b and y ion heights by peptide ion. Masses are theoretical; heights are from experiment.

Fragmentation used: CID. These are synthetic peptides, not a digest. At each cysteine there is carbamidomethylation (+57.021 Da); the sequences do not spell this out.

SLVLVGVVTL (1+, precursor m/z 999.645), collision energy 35
300.192  2 (b3)
332.218  1 (y3)
413.276  3 (b4)
431.286  1 (y4)
488.308  1 (y5)
512.344  12 (b5)
569.366  16 (b6)
587.376  7 (y6)
668.434  68 (b7)
700.460  6 (y7)
767.503  88 (b8)
799.529  3 (y8)
868.550  100 (b9)
912.613  1 (y9)

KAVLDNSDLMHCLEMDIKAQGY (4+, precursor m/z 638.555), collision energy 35
182.081  2 (y1)
200.139  1 (b2)
206.650  1 (b4++)
239.103  7 (y2)
264.163  1 (b5++)
299.208  1 (b3)
321.184  1 (b6++)
340.192  2 (y6++)
364.701  1 (b7++)
367.161  1 (y3)
397.706  2 (y7++)
412.292  1 (b4)
422.214  2 (b8++)
438.198  3 (y4)
462.216  1 (b12+++)
463.226  8 (y8++)
478.756  3 (b9++)
499.911  1 (b13+++)
527.319  2 (b5)
527.747  2 (y9++)
532.572  1 (y13+++)
542.925  5 (b14+++)
566.293  23 (y5)
570.267  1 (y14+++)
584.289  1 (y10++)
586.605  1 (b15+++)
612.806  1 (b11++)
624.948  3 (b16+++)
641.362  1 (b6)
662.643  7 (b17+++)
664.305  1 (y11++)
675.634  1 (y17+++)
679.377  12 (y6)
692.821  6 (b12++)
705.341  2 (b18+++)
728.394  1 (b7)
729.020  2 (b19+++)
732.834  1 (y12++)
749.363  22 (b13++)
751.671  1 (y19+++)
771.706  1 (b20+++)
784.694  11 (y20+++)
790.713  40 (b21+++)
794.404  17 (y7)
798.354  2 (y13++)
808.373  2 (y21+++)
813.884  100 (b14++)
843.421  3 (b8)
854.896  1 (y14++)
879.405  17 (b15++)
912.410  2 (y15++)
925.445  8 (y8)
936.918  43 (b16++)
955.926  1 (y16++)
956.505  1 (b9)
993.460  29 (b17++)
1054.487  1 (y9)
1057.508  1 (b18++)
1070.461  1 (y18++)
1087.545  1 (b10)
1093.026  1 (b19++)
1167.571  1 (y10)
1176.537  1 (y20++)
1224.604  1 (b11)
1327.602  1 (y11)
1384.635  1 (b12)

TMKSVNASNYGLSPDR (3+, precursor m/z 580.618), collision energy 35
175.119  2 (y1)
181.099  1 (b3++)
194.103  1 (y3++)
233.095  3 (b2)
237.619  2 (y4++)
274.149  1 (b5++)
290.146  2 (y2)
294.161  3 (y5++)
322.672  2 (y6++)
331.171  1 (b6++)
361.190  4 (b3)
366.689  4 (b7++)
387.199  34 (y3)
404.203  18 (y7++)
410.205  4 (b8++)
448.222  7 (b4)
461.225  8 (y8++)
467.227  15 (b9++)
474.231  88 (y4)
504.741  10 (y9++)
540.259  27 (y10++)
547.291  10 (b5)
548.758  100 (b10++)
587.315  22 (y5)
597.281  6 (y11++)
633.811  51 (b12++)
644.336  89 (y6)
646.815  6 (y12++)
661.334  6 (b6)
677.327  31 (b13++)
690.331  5 (y13++)
732.371  8 (b7)
754.379  8 (y14++)
783.367  3 (b15++)
807.400  19 (y7)
819.403  9 (b8)
921.442  7 (y8)
933.446  13 (b9)
1008.474  3 (y9)
1079.512  1 (y10)
1096.509  3 (b10)
1153.531  2 (b11)
1266.615  1 (b12)

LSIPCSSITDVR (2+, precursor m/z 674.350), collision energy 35
201.123  1 (b2)
274.187  9 (y2)
314.207  1 (b3)
389.209  1 (y7++)
389.214  1 (y3)
411.260  1 (b4)
469.224  1 (y8++)
490.262  2 (y4)
517.750  100 (y9++)
571.291  1 (b5)
574.292  18 (y10++)
603.346  1 (y5)
617.808  1 (y11++)
658.323  1 (b6)
690.378  2 (y6)
745.355  1 (b7)
777.410  3 (y7)
858.439  1 (b8)
937.441  2 (y8)
959.487  1 (b9)
1034.494  37 (y9)
1074.514  4 (b10)
1147.578  1 (y10)
1173.582  1 (b11)
1234.610  1 (y11)

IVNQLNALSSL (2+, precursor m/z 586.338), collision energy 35
213.160  5 (b2)
219.134  15 (y2)
306.166  23 (y3)
327.203  7 (b3)
419.250  12 (y4)
455.261  41 (b4)
490.287  23 (y5)
568.345  100 (b5)
604.330  15 (y6)
682.388  24 (b6)
717.414  5 (y7)
753.425  13 (b7)
845.473  8 (y8)
866.509  33 (b8)
953.541  17 (b9)
959.516  6 (y9)
1040.573  6 (b10)
1058.584  2 (y10)

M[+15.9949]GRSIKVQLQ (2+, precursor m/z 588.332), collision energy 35
205.064  3 (b2)
260.160  20 (y2)
345.192  21 (b6++)
361.165  7 (b3)
388.219  20 (y3)
408.253  4 (y7++)
448.197  6 (b4)
458.755  29 (b8++)
486.303  3 (y8++)
487.287  6 (y4)
514.814  42 (y9++)
515.297  88 (b9++)
561.281  100 (b5)
615.382  8 (y5)
689.376  46 (b6)
728.466  2 (y6)
788.445  55 (b7)
916.503  14 (b8)
1029.587  11 (b9)

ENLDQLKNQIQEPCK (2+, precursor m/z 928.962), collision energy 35
307.143  10 (y2)
357.177  6 (b3)
404.196  100 (y3)
421.224  1 (b7++)
472.204  3 (b4)
478.246  1 (b8++)
533.239  21 (y4)
542.275  1 (b9++)
572.793  2 (y9++)
600.262  6 (b5)
629.335  2 (y10++)
661.297  34 (y5)
693.364  47 (y11++)
713.346  20 (b6)
727.368  3 (b12++)
750.877  28 (y12++)
774.381  28 (y6)
807.419  33 (y13++)
841.441  7 (b7)
855.909  8 (b14++)
864.441  37 (y14++)
902.440  24 (y7)
955.484  8 (b8)
1016.483  96 (y8)
1083.543  14 (b9)
1144.578  67 (y9)
1196.627  26 (b10)
1257.662  29 (y10)
1324.686  20 (b11)
1385.721  11 (y11)
1453.728  62 (b12)
1500.748  5 (y12)
1550.781  1 (b13)
1613.832  1 (y13)
1710.812  3 (b14)

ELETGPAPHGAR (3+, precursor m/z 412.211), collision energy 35
152.092  1 (y3++)
175.119  1 (y1)
220.622  1 (y4++)
243.134  3 (b2)
269.148  4 (y5++)
303.178  1 (y3)
304.667  3 (y6++)
353.193  41 (y7++)
372.177  1 (b3)
381.704  100 (y8++)
432.228  78 (y9++)
466.727  1 (b9++)
473.224  1 (b4)
495.238  4 (b10++)
496.749  23 (y10++)
530.246  1 (b5)
530.757  3 (b11++)
537.289  1 (y5)
553.291  2 (y11++)
608.326  1 (y6)
627.298  1 (b6)
863.448  1 (y9)

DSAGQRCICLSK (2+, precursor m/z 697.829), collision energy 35
203.066  1 (b2)
234.145  6 (y2)
274.103  3 (b3)
308.146  1 (b6++)
331.125  2 (b4)
347.229  6 (y3)
388.161  1 (b7++)
459.183  3 (b5)
468.741  1 (y7++)
507.260  12 (y4)
524.719  7 (b9++)
561.281  6 (y9++)
581.261  6 (b10++)
596.800  6 (y10++)
615.284  5 (b6)
620.344  7 (y5)
624.777  6 (b11++)
640.316  100 (y11++)
775.315  4 (b7)
780.374  3 (y6)
888.399  13 (b8)
936.475  4 (y7)
1048.430  9 (b9)
1064.534  2 (y8)
1121.555  2 (y9)
1161.514  17 (b10)
1192.593  1 (y10)
1248.546  14 (b11)

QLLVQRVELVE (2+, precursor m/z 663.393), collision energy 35
242.150  3 (b2)
247.129  10 (y2)
355.234  6 (b3)
360.213  5 (y3)
369.735  1 (b6++)
454.302  4 (b4)
483.790  11 (b8++)
486.280  1 (y8++)
489.255  5 (y4)
540.332  84 (b9++)
542.822  1 (y9++)
582.361  8 (b5)
588.324  2 (y5)
589.866  100 (b10++)
599.364  1 (y10++)
738.462  3 (b6)
744.425  6 (y6)
837.531  10 (b7)
872.484  14 (y7)
966.573  18 (b8)
971.552  11 (y8)
1079.657  24 (b9)
1084.636  12 (y9)
1178.726  3 (b10)
1197.720  1 (y10)

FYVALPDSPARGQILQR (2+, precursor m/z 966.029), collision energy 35
303.178  1 (y2)
311.139  4 (b2)
410.207  3 (b3)
416.262  2 (y3)
471.286  1 (y8++)
481.245  5 (b4)
519.812  3 (y9++)
529.346  2 (y4)
563.328  100 (y10++)
594.329  5 (b5)
609.319  1 (b11++)
620.841  2 (y11++)
657.404  2 (y5)
669.368  7 (y12++)
691.381  1 (b6)
714.426  13 (y6)
725.910  4 (y13++)
758.401  1 (b14++)
761.428  5 (y14++)
806.408  6 (b7)
810.963  5 (y15++)
870.527  4 (y7)
892.494  4 (y16++)
893.440  4 (b8)
941.564  2 (y8)
990.493  2 (b9)
1038.617  3 (y9)
1061.530  1 (b10)
1125.649  15 (y10)
1217.631  4 (b11)
1240.676  1 (y11)
1274.653  1 (b12)
1337.728  4 (y12)
1402.711  1 (b13)
1450.812  1 (y13)
1515.795  1 (b14)
1521.850  1 (y14)
1620.918  1 (y15)
1628.880  2 (b15)
1756.938  7 (b16)

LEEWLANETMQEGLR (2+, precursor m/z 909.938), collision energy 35
345.224  16 (y3)
372.177  9 (b3)
417.711  2 (y7++)
474.267  16 (y4)
482.232  4 (y8++)
539.253  1 (y9++)
558.256  14 (b4)
602.326  39 (y5)
631.314  7 (y11++)
671.340  23 (b5)
724.354  15 (y12++)
733.366  40 (y6)
742.377  27 (b6)
788.875  35 (y13++)
834.414  73 (y7)
853.396  15 (y14++)
856.420  20 (b7)
963.456  40 (y8)
985.463  23 (b8)
1077.499  59 (y9)
1086.510  17 (b9)
1148.536  100 (y10)
1217.551  16 (b10)
1261.620  38 (y11)
1345.609  16 (b11)
1447.700  5 (y12)
1474.652  15 (b12)
1531.673  7 (b13)
1576.742  5 (y13)
1644.757  16 (b14)

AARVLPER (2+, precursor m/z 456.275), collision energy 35
143.081  2 (b2)
175.119  52 (y1)
256.171  1 (b5++)
299.183  10 (b3)
304.162  3 (y2)
304.698  3 (b6++)
307.187  1 (y5++)
369.219  2 (b7++)
385.238  22 (y6++)
398.251  21 (b4)
401.214  19 (y3)
420.756  7 (y7++)
511.335  27 (b5)
514.298  15 (y4)
608.388  3 (b6)
613.367  23 (y5)
737.430  100 (b7)
769.468  2 (y6)

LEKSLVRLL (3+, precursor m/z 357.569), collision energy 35
132.102  3 (y1)
186.118  1 (b3++)
201.147  1 (y3++)
229.634  1 (b4++)
243.134  8 (b2)
245.186  3 (y2)
250.681  7 (y4++)
286.176  8 (b5++)
307.223  3 (y5++)
335.710  5 (b6++)
350.739  1 (y6++)
371.229  2 (b3)
401.287  30 (y3)
413.761  6 (b7++)
414.787  29 (y7++)
458.261  2 (b4)
470.303  50 (b8++)
479.308  100 (y8++)
500.355  33 (y4)
571.345  4 (b5)
613.440  2 (y5)
700.472  4 (y6)
826.515  1 (b7)